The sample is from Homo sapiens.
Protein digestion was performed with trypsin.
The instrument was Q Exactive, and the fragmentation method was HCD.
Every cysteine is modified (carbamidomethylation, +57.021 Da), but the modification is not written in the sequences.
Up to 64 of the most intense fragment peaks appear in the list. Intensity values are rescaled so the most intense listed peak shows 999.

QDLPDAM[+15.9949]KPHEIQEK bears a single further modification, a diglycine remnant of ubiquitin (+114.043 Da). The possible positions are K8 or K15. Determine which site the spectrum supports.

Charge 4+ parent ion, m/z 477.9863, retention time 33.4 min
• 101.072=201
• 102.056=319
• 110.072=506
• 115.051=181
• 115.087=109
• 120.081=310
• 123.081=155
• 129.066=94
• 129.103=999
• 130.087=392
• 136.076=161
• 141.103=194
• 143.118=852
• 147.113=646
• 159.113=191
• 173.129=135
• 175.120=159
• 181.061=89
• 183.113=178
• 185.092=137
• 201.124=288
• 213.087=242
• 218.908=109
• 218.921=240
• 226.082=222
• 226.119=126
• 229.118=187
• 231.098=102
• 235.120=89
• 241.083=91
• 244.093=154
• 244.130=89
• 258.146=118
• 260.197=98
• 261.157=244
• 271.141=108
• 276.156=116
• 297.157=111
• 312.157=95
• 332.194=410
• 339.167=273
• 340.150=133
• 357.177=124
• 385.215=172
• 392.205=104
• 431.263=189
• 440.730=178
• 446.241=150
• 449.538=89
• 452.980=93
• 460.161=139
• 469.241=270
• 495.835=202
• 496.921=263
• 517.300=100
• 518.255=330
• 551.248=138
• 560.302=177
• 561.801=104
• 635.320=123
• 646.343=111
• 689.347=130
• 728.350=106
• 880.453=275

The observation of y1 at 147.113, y7^2 at 440.730 and y7 at 880.453 is consistent with K8 and inconsistent with K15. Result: site K8, QDLPDAM[+15.9949]K[+114.0429]PHEIQEK.

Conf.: very high, 99%
Matched peaks: 101.072 is a1 | 102.056 is E immonium | 110.072 is H immonium | 129.103 is y1-H2O | 130.087 is y1-NH3 | 147.113 is y1 | 226.082 is b2-H2O | 244.093 is b2 | 258.146 is y2-H2O | 276.156 is y2 | 339.167 is b3-H2O | 340.150 is b3-NH3 | 357.177 is b3 | 392.205 is y6^2 | 440.730 is y7^2 | 517.300 is y4 | 518.255 is y12^3 | 551.248 is b5-H2O | 561.801 is y8^2 | 635.320 is y9^2 | 646.343 is y5 | 728.350 is y11^2 | 880.453 is y7